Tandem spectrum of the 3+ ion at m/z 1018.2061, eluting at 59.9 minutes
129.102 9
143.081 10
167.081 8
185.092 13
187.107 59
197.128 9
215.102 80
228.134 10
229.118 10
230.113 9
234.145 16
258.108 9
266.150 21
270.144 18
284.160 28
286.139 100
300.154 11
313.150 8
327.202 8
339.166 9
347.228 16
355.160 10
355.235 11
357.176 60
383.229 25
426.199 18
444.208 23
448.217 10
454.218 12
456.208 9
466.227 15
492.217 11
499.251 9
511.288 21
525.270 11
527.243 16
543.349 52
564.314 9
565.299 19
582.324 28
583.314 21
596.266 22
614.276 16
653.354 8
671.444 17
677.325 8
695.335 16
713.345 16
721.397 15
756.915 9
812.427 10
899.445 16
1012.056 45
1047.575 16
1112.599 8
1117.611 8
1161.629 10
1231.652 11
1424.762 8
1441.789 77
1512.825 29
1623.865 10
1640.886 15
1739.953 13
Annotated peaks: 234.145 -> y2; 347.228 -> y3; 543.349 -> y5; 671.444 -> y6; 1117.611 -> y10; 1231.652 -> y11; 1441.789 -> y13; 721.397 -> y13^2+; 1512.825 -> y14; 756.915 -> y14^2+; 1640.886 -> y15; 1739.953 -> y16; 1012.056 -> y19^2+; 1047.575 -> y20^2+; 1161.629 -> y22^2+; 215.102 -> b2; 286.139 -> b3; 357.176 -> b4; 444.208 -> b5; 129.102 -> y1-18; 1424.762 -> y13-17; 1623.865 -> y15-17; 339.166 -> b4-18; 426.199 -> b5-18; 527.243 -> b6-18; 614.276 -> b7-18; 713.345 -> b8-18; 187.107 -> a2; 143.081 -> internal-AA; 167.081 -> internal-PS-18; 185.092 -> internal-PS; 197.128 -> internal-PV; 228.134 -> internal-VQ; 229.118 -> internal-VE; 230.113 -> internal-AAS; 266.150 -> internal-PSV-18; 284.160 -> internal-PSV; 300.154 -> internal-VEA; 327.202 -> internal-VVQ; 383.229 -> internal-PSVV; 511.288 -> internal-PSVVQ; 582.324 -> internal-PSVVQA
Leading candidate: DVAASTSVVEAPSVVQAPINSETEKPVISK
Assignment confidence: very high, 99%
Competing matches: none in contention
Modified residues: none; Error: -0.4 ppm; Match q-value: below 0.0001; Protein: Pseudouridylate synthase RPUSD2 (RluA-2, Q9VKU8); Taxon: Drosophila melanogaster; Residues the ladder does not order: D1-V2, T6-V8, V9-E10, P12-V14, P18-I19, S21-E24, P26-V27, S29-K30

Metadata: Taxon: Drosophila melanogaster. Digestion enzyme: trypsin. These are HCD spectra acquired on Q Exactive.